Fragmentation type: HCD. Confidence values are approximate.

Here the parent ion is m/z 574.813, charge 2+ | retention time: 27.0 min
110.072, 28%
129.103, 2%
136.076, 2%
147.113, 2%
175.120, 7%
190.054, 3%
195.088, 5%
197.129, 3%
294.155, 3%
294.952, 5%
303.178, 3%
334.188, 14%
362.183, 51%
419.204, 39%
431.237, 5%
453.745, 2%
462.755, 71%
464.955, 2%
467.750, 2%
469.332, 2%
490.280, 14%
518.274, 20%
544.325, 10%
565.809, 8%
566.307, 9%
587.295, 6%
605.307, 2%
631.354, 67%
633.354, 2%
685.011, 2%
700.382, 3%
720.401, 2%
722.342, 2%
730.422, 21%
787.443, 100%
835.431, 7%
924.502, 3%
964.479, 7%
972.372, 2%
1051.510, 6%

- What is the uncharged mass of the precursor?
  (m/z − 1.00728) × 2 = 1147.611 Da.

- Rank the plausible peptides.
  (-17.03)-QIHGVSLQQR [99%]

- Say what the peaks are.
  175.120 y1
303.178 y2
431.237 y3
544.325 y4
631.354 y5
730.422 y6
787.443 y7
924.502 y8
462.755 y8^2
362.183 b3
419.204 b4
518.274 b5
605.307 b6
453.745 y8-18^2
587.295 b6-18
294.155 b6-18^2
700.382 b7-18
197.129 a2
334.188 a3
490.280 a5
565.809 precursor-18^2
195.088 internal HG
110.072 Imm-H
566.307 precursor-18^2 isotope

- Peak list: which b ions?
  b3, b4, b5 and b6.

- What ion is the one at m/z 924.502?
  m/z 924.502, ion y8, the last 8 residues (HGVSLQQR), charge 1+.

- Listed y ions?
  y1, y2, y3, y4, y5, y6, y7 and y8.

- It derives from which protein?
  Protein mono-ADP-ribosyltransferase PARP11 (PARP11, Q9NR21), residues 259 to 268.